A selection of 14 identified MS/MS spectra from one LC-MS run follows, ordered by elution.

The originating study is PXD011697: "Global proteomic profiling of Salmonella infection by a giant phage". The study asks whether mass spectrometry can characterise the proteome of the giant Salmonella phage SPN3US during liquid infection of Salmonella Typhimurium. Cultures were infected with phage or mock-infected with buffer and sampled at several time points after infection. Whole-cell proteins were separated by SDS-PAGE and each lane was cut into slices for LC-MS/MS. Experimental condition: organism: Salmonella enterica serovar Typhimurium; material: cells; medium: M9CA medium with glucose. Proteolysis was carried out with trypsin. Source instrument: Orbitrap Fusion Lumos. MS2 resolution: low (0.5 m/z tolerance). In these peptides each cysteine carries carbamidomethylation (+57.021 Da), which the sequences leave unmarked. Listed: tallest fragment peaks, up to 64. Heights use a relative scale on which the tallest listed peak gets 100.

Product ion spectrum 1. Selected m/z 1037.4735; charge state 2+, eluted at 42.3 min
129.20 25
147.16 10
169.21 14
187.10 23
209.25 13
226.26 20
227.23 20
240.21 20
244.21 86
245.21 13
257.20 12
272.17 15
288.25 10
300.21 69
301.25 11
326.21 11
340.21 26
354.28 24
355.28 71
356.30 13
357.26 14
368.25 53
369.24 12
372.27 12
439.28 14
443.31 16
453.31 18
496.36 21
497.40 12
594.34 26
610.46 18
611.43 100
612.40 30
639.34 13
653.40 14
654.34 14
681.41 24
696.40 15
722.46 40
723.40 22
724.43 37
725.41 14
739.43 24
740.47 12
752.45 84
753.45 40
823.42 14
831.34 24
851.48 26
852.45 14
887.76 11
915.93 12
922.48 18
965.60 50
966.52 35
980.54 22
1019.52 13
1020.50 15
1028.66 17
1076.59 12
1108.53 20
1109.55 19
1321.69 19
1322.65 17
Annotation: b3 +YFG = 368.25 | b7 = 722.46 | b8 +E = 851.48 | a3 = 340.21 | a4 = 439.28 | a8 = 823.42 | b10-18 or y9-18 = 1019.52 | b11 or y10 = 1108.53 | prec-18(2+) = 1028.66 | b3+i = 369.24 | b7+i = 723.40 | b8+i = 852.45
Possible sequences:
  YFGVTPGEDAARMRTMQGS (0.90)
Neutral mass: 2072.932 Da

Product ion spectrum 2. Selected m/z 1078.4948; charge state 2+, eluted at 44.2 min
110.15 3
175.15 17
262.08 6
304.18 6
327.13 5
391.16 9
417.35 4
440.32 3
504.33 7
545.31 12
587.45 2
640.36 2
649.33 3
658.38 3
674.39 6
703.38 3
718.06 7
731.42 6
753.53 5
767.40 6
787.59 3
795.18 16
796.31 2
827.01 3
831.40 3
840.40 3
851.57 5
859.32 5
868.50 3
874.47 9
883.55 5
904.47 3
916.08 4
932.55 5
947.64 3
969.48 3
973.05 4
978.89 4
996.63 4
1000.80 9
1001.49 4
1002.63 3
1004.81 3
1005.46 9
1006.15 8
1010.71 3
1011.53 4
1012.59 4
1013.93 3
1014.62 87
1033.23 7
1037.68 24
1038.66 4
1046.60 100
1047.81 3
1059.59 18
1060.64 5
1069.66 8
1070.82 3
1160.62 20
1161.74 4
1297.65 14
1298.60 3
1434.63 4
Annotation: y1 +R = 175.15 | y2 +E = 304.18 | y3 +I = 417.35 | y4 +Q = 545.31 | y5 +E = 674.39 | y6 +L = 787.59 | y7 +S = 874.47 | y9 +GQ = 1059.59 | y10 +T = 1160.62 | y11 +H = 1297.65 | y11(2+) = 649.33 | y12 +H = 1434.63 | y12(2+) = 718.06 | y13(2+) +A = 753.53 | y14(2+) +M[+15.9949] = 827.01 | y15(2+) +L = 883.55 | y17(2+) +NE = 1005.46 | b2 +M[+15.9949]N = 262.08 | b3 +E = 391.16 | b4 +L = 504.33 | b7 +M[+15.9949]AH = 859.32 | a7 = 831.40 | imm H = 110.15 | y9+i = 1060.64 | y10+i = 1161.74 | y11+i = 1298.60
Possible sequences:
  M[+15.9949]NELM[+15.9949]AHHTGQSLEQIER (0.99)
Neutral mass: 2154.975 Da

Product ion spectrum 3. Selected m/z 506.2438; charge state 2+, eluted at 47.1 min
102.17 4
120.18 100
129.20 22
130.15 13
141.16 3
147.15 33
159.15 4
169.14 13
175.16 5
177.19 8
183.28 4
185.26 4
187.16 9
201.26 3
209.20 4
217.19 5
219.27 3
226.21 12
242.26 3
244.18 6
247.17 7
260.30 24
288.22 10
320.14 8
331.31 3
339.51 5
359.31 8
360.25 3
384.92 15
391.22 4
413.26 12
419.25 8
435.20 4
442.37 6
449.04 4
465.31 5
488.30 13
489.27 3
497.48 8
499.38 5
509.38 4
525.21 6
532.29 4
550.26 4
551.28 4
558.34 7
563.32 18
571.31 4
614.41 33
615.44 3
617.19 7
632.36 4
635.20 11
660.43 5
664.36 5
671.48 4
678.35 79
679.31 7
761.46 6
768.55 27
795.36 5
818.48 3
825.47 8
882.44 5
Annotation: y1 +K = 147.15 | y2 +I = 260.30 | y3 +V = 359.31 | y5 +GM[+15.9949] = 563.32 | y6 +D = 678.35 | y7 +F = 825.47 | y7(2+) = 413.26 | y8 +G = 882.44 | b2 +EG = 187.16 | y1-18 = 129.20 | y2-18 = 242.26 | y6-18 = 660.43 | b2-18 = 169.14 | b6-18 = 635.20 | a1 = 102.17 | a2 = 159.15 | b5-18 or y4-18 = 488.30 | imm F = 120.18 | y6+i = 679.31
Possible sequences:
  EGFDGM[+15.9949]VIK (0.99)
Neutral mass: 1010.473 Da

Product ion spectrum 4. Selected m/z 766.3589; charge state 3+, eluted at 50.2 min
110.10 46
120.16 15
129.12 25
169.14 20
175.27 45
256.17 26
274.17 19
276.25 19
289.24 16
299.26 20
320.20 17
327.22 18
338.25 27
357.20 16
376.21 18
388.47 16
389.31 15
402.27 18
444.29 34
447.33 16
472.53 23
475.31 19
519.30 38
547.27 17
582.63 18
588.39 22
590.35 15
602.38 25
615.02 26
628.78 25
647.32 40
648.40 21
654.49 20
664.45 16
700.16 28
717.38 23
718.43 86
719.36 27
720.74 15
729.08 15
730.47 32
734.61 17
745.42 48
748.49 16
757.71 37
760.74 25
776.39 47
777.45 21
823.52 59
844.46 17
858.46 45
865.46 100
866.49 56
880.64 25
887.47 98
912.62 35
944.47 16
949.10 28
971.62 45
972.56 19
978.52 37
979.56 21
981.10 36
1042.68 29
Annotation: y1 +R = 175.27 | y4 +SQE = 519.30 | y5 +Q = 647.32 | y6 +A = 718.43 | y7 +F = 865.46 | y8 +L = 978.52 | b4 = 444.29 | b7 +M[+15.9949]AN = 776.39 | b9 +PA = 944.47 | prec-18(3+) = 760.74 | imm F = 120.16 | y5+i = 648.40 | y6+i = 719.36 | b7+i = 777.45 | y7+i = 866.49 | y8+i = 979.56
Possible sequences:
  SKVEM[+15.9949]ANPASCQLFAQSQER (0.90)
Neutral mass: 2296.055 Da

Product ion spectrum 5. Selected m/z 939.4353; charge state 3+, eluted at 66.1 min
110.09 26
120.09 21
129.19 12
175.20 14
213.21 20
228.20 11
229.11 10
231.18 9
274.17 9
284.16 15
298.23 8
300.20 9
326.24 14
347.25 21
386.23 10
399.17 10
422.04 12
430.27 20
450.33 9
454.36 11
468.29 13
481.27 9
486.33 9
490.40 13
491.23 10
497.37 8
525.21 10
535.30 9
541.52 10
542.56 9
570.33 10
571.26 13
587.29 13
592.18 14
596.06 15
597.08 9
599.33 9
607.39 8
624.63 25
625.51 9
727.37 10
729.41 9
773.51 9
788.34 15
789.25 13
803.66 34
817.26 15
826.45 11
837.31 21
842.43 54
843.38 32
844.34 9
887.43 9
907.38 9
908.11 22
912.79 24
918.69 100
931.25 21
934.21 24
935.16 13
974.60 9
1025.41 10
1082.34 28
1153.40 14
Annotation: y1 +R = 175.20 | y4 +GAF = 450.33 | y5 +H = 587.29 | y8 +PSA = 842.43 | y9(2+) +H = 490.40 | y11(2+) +PN = 596.06 | y12(2+) +G = 624.63 | b4 = 430.27 | b7 +NED = 788.34 | b8(2+) +F = 468.29 | b9 +M[+15.9949] = 1082.34 | y5-17 = 570.33 | y7-18 = 727.37 | a1 = 129.19 | a8 = 907.38 | imm H = 110.09 | imm F = 120.09 | y8+i = 843.38
Possible sequences:
  RGTDNEDFM[+15.9949]FLNLGPNHPSAHGAFR (0.90)
Neutral mass: 2815.284 Da

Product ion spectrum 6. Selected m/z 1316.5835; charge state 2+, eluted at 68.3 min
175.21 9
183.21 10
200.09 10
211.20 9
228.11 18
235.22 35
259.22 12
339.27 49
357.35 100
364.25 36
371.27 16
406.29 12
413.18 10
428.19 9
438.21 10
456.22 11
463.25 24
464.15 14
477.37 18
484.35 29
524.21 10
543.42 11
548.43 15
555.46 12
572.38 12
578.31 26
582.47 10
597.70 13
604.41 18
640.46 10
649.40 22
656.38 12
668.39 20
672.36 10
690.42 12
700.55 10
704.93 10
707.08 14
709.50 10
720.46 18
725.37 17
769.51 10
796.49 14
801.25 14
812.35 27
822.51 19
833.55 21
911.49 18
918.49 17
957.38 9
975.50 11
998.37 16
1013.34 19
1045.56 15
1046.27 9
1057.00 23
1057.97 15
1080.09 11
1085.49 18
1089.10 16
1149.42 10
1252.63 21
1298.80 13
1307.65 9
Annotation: y1 +R = 175.21 | y6 = 668.39 | y8 +GS = 812.35 | y9 +Y = 975.50 | y11 +SS = 1149.42 | y20(2+) = 1089.10 | b3 +EVQ = 357.35 | b4 +V = 456.22 | b6 +PH = 690.42 | b8 +EV = 918.49 | y2-17 = 259.22 | y9-18 = 957.38 | y10-17 = 1045.56 | b2-18 = 211.20 | b3-18 = 339.27 | b4-18 = 438.21 | b6-18 = 672.36 | a4 = 428.19 | prec-18(2+) = 1307.65
Possible sequences:
  EVQVPHEVDFMTASSYGSGM[+15.9949]STTR (0.90)
Neutral mass: 2631.152 Da

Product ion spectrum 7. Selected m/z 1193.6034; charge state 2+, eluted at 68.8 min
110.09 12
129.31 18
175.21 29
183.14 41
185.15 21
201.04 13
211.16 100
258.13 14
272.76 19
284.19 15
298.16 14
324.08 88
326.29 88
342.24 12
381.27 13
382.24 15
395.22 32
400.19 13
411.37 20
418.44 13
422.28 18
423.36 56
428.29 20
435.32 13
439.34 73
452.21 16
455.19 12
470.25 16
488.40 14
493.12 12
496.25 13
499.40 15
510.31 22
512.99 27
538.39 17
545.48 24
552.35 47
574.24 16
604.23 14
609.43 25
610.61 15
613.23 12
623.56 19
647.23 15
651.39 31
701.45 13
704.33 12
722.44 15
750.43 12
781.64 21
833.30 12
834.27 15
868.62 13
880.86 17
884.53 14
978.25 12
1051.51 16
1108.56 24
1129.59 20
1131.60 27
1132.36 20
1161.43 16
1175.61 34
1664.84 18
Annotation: y4 = 418.44 | y7 +ACT = 750.43 | y10 +PGM[+15.9949] = 1051.51 | y11 +G = 1108.56 | y17 = 1664.84 | y18(2+) +A = 868.62 | b3 +IDP = 326.29 | b4 +I = 439.34 | b5 +I = 552.35 | b6 +V = 651.39 | b7 +A = 722.44 | b2-18 = 211.16 | b4-17 = 422.28 | a3 = 298.16 | a4 = 411.37
Possible sequences:
  IDPIIVAPDGSLSGPGM[+15.9949]ACTTVAK (0.90)
Neutral mass: 2385.192 Da

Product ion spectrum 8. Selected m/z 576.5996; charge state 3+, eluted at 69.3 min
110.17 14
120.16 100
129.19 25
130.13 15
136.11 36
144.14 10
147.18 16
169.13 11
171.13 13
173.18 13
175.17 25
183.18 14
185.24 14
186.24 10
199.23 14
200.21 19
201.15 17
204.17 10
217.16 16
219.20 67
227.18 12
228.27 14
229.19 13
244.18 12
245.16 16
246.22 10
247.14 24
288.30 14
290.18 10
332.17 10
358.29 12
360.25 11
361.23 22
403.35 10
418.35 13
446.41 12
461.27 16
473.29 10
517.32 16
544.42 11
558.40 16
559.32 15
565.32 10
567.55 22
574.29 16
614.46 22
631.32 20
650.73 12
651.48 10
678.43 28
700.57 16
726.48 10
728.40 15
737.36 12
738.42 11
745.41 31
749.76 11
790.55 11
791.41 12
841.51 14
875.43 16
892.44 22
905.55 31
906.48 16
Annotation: y1 +R = 175.17 | y2 +D = 290.18 | y3 +L = 403.35 | y4 +N = 517.32 | y5 +N = 631.32 | y6 +N = 745.41 | y7 +F = 892.44 | b2 +TD = 217.16 | b3 +D = 332.17 | b4 +E = 461.27 | b5 +L = 574.29 | b6 +Y = 737.36 | y6-17 = 728.40 | imm F = 120.16 | imm Y = 136.11
Possible sequences:
  TDDELYVFNNNLDR (0.99)
Neutral mass: 1726.777 Da

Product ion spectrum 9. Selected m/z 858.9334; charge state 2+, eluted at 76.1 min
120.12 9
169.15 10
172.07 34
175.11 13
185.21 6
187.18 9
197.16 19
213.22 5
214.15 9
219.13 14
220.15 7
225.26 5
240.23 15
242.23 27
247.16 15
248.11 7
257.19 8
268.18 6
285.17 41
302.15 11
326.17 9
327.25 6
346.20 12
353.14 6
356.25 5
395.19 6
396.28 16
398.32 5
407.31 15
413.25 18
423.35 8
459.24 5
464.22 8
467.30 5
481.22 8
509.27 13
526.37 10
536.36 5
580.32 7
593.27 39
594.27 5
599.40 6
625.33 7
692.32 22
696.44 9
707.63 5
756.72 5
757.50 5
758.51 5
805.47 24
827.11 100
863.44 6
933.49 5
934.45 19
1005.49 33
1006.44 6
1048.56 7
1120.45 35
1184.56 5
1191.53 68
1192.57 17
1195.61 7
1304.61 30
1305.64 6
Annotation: y1 +R = 175.11 | y3 +TM = 407.31 | y4 +E = 536.36 | y5 +G = 593.27 | y6 +V = 692.32 | y7 +L = 805.47 | y8 +E = 934.45 | y9 +A = 1005.49 | y10 +D = 1120.45 | y11 +A = 1191.53 | y12 +I = 1304.61 | b2 +GN = 172.07 | b3 +L = 285.17 | b4 +Q = 413.25 | b5 +I = 526.37 | b3-17 = 268.18 | b4-18 = 395.19 | b4-17 = 396.28 | b5-17 = 509.27 | b6-17 = 580.32 | a3 = 257.19 | y5+i = 594.27 | y9+i = 1006.44 | y11+i = 1192.57 | y12+i = 1305.64
Possible sequences:
  GNLQIADAELVGETMR (0.99)
Neutral mass: 1715.852 Da

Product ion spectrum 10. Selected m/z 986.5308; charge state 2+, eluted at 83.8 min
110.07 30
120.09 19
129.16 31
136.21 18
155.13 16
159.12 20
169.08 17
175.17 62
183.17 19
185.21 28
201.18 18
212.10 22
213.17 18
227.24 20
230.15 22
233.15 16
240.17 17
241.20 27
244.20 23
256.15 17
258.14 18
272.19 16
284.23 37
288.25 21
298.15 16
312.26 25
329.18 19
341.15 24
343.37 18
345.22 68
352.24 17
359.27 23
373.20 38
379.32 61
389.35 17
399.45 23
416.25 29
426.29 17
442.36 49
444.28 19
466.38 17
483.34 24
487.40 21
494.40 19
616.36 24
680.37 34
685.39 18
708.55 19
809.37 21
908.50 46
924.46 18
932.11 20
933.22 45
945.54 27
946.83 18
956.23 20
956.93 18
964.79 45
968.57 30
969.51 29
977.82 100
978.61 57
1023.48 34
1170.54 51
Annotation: y1 +R = 175.17 | y2 +P = 272.19 | y3 +G = 329.18 | y4 +L = 442.36 | y6 +NE = 685.39 | y8 +LF = 945.54 | b2 +TR = 258.14 | b3 +D = 373.20 | b4 +N = 487.40 | b5 +E = 616.36 | b2-18 = 240.17 | b2-17 = 241.20 | a2 = 230.15 | a3 = 345.22 | prec-18(2+) = 977.82 | imm F = 120.09
Possible sequences:
  TRDNEIVAKLFNELGPR (0.99)
Neutral mass: 1971.047 Da

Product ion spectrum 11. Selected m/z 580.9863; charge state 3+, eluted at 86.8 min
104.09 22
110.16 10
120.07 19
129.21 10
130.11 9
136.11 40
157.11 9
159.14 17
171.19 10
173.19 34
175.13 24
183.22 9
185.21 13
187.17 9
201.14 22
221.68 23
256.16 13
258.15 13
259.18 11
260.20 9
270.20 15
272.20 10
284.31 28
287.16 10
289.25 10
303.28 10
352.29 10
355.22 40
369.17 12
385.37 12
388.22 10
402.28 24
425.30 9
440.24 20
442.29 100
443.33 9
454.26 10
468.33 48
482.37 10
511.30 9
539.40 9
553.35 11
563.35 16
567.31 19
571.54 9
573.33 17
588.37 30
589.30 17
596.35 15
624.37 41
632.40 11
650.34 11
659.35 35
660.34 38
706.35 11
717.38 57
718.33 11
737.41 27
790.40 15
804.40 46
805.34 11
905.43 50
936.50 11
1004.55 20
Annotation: y1 +R = 175.13 | y3(2+) +VA = 173.19 | y4 +P = 442.29 | y4(2+) = 221.68 | y5 +M = 573.33 | y5(2+) = 287.16 | y6 +S = 660.34 | y7 +G = 717.38 | y8 +S = 804.40 | y9 +T = 905.43 | y10 +V = 1004.55 | b2 +VG = 157.11 | b3 +I = 270.20 | b5 +PW = 553.35 | b6 +A = 624.37 | b7 +I = 737.41 | b13(2+) = 650.34 | y4-17 = 425.30 | a6 = 596.35 | imm M = 104.09 | imm W = 159.14 | y4+i = 443.33 | y7+i = 718.33 | y8+i = 805.34
Possible sequences:
  VGIPWAIVTSGSMPVAR (0.99)
Neutral mass: 1739.937 Da

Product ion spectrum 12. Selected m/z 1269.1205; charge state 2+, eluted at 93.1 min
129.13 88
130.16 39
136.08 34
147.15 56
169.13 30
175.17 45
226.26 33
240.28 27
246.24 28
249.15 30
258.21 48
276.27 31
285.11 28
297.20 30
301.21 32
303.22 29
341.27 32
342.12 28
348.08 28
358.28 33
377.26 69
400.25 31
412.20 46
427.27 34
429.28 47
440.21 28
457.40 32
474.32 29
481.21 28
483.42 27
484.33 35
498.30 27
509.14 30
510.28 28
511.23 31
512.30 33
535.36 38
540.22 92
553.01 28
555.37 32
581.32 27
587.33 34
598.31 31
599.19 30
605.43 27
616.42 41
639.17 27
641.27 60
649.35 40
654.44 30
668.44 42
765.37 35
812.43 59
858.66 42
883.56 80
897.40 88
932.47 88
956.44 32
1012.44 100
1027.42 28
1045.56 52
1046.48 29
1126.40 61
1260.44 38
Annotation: y1 +K = 147.15 | y2 +V = 246.24 | y5 +SSD = 535.36 | y6 +N = 649.35 | y7 +Y = 812.43 | y8 +A = 883.56 | b3 +VAN = 285.11 | b4 +D = 400.25 | b9 = 956.44 | y1-18 = 129.13 | b5-17 = 511.23 | b6-17 = 598.31 | a6 = 587.33 | prec-18(2+) = 1260.44 | imm Y = 136.08
Possible sequences:
  VANDQSIDLVVDANTVAYNSSDVK (0.90)
Neutral mass: 2536.226 Da

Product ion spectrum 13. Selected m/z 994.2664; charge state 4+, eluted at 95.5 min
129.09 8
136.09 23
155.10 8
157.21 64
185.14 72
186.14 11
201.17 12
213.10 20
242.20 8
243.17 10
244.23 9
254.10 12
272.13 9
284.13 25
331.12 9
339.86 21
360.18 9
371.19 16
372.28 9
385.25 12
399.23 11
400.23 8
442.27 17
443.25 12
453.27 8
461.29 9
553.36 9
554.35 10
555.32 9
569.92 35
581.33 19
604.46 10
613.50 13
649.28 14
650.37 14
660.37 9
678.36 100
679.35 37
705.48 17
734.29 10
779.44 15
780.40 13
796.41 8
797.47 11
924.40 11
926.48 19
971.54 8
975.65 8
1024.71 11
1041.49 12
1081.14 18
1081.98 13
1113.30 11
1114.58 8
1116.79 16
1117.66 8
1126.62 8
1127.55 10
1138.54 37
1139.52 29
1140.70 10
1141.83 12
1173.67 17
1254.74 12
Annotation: y3 +SHK = 371.19 | y5 +PL = 581.33 | y6 +P = 678.36 | y6(2+) = 339.86 | y7 +T = 779.44 | y8 +F = 926.48 | y9 +D = 1041.49 | y10 +P = 1138.54 | y10(2+) = 569.92 | y11(2+) +S = 613.50 | y13(2+) +PS = 705.48 | b2 +AI = 185.14 | b4 +VT = 385.25 | b21(2+) = 1081.14 | b22(2+) +A = 1116.79 | y1-18 = 129.09 | y6-18 = 660.37 | a2 = 157.21 | a11 = 1127.55 | y2 or b3 = 284.13 | imm Y = 136.09 | y6+i = 679.35 | y10+i = 1139.52
Possible sequences:
  AIVTNDSGLM[+15.9949]HVAAALDRPLVALYGPSSPDFTPPLSHK (0.90)
Neutral mass: 3973.036 Da

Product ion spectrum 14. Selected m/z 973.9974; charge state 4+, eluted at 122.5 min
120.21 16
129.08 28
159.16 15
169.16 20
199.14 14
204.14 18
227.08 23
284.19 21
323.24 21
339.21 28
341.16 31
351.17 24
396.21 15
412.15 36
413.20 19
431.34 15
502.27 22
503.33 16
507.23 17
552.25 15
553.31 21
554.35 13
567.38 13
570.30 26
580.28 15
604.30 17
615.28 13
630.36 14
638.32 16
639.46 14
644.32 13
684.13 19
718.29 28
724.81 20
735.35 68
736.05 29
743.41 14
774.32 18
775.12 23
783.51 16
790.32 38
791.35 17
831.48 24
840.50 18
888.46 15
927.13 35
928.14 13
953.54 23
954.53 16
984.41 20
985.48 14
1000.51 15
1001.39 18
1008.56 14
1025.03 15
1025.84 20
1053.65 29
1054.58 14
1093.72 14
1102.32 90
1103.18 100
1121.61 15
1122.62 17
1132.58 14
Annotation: y2 +GK = 204.14 | y6 = 604.30 | y7 +W = 790.32 | y9 +GH = 984.41 | y14(2+) = 783.51 | y19(2+) = 1025.03 | y20(2+) +G = 1053.65 | y21(2+) +P = 1102.32 | y21(3+) = 735.35 | b6 = 570.30 | b6-18 = 552.25 | y17(2+) or y8 = 927.13 | imm F = 120.21 | y7+i = 791.35 | y9+i = 985.48
Possible sequences:
  ASPENAPAPLKPWFAIPGPVSEAYSIAFGHWASLEGK (0.90)
Neutral mass: 3891.960 Da